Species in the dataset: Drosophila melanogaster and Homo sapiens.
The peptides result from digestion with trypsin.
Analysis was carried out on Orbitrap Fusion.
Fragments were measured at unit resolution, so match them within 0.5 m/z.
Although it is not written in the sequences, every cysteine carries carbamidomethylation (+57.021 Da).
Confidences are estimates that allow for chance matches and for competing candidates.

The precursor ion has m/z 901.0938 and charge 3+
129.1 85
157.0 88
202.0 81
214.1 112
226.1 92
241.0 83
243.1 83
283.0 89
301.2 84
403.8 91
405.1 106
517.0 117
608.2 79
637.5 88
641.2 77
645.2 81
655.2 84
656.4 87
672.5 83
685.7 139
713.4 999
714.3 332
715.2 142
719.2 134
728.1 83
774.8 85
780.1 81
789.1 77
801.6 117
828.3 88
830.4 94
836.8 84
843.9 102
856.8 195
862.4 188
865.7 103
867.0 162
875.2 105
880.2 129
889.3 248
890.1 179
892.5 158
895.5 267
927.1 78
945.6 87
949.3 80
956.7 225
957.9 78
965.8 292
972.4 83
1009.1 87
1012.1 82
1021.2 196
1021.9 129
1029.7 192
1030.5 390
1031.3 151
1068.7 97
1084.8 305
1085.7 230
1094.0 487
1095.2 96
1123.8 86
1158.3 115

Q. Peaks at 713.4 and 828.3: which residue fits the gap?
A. The gap amounts to 114.9; the matching residue is aspartate (D) at residue mass 115.0.

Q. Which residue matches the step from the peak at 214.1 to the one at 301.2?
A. Between the peaks lies a gap of 87.1, matching serine (S), for which the residue mass is 87.0.

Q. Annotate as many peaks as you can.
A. 713.4 = y6 | 828.3 = y7 +D | 1030.5 = y9 +SD | 672.5 = y12(2+) +ANK | 801.6 = y14(2+) +EE | 965.8 = y17(2+) +QAE | 1029.7 = y18(2+) +Q | 1094.0 = y19(2+) +Q | 157.0 = b2 +VG | 214.1 = b3 +G | 301.2 = b4 +S | 836.8 = b16(2+) | 880.2 = b17(2+) +S | 283.0 = b4-H2O | 129.1 = a2 | 714.3 = y6+i | 1031.3 = y9+i

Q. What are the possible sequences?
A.
  VGGSSQQQQAEEEANKSDDPVITQR	99%

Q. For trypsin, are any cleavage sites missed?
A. No cut occurred after K16, so the count is 1.

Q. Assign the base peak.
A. The peak at m/z 713.4 is the ion y6, which here means the last 6 residues (PVITQR), charge 1+.

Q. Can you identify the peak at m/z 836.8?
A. m/z 836.8 is b16(2+): the first 16 residues (VGGSSQQQQAEEEANK), charge 2+.